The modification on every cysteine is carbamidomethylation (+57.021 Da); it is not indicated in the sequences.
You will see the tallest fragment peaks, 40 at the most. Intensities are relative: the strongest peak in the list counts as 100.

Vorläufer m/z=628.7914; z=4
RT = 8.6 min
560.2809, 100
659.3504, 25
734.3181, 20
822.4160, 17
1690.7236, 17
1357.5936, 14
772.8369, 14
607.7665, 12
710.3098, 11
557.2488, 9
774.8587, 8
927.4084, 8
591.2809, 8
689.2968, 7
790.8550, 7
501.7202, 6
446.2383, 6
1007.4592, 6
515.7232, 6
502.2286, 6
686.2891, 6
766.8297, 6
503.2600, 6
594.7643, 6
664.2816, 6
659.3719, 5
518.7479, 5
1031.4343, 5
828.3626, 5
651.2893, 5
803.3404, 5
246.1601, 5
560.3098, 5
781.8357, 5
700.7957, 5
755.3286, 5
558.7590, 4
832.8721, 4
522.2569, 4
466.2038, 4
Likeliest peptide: N[+0.9840]NYRN[+0.9840]AHSATTWSGQYVGGAEAR
P(correct): 0.30
Other candidates: N[+0.9840]N[+0.9840]YRNAHSATTWSGQYVGGAEAR [0.25]; NN[+0.9840]YRN[+0.9840]AHSATTWSGQYVGGAEAR [0.25]
Neutral mass: 2511.136 Da
Fragment matches for the leading candidate:
| m/z | ion |
|---|---|
| 246.16 | y2 |
| 446.24 | y4 |
| 503.26 | y5 |
| 515.72 | b9++ |
| 557.25 | b10-H2O++ |
| 560.28 | y6 |
| 607.77 | b11-H2O++ |
| 659.35 | y7 |
| 772.84 | b14-H2O++ |
| 781.84 | b14++ |
| 822.42 | y8 |
| 927.41 | b16++ |
| 1690.72 | b15 |

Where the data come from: Sample species: Mus musculus. Anti-FLAG immunoprecipitation of testis lysates, or biotin proximity labelling (250 µM biotin, 16 h) of cauda epididymal sperm followed by streptavidin pull-down; nanoLC C18 reversed-phase coupled to a timsTOF Pro, Mascot/SwissProt search, Scaffold quantification. Sample details: method: nanoLC-MS/MS, timsTOF Pro. The proteins had been digested by trypsin.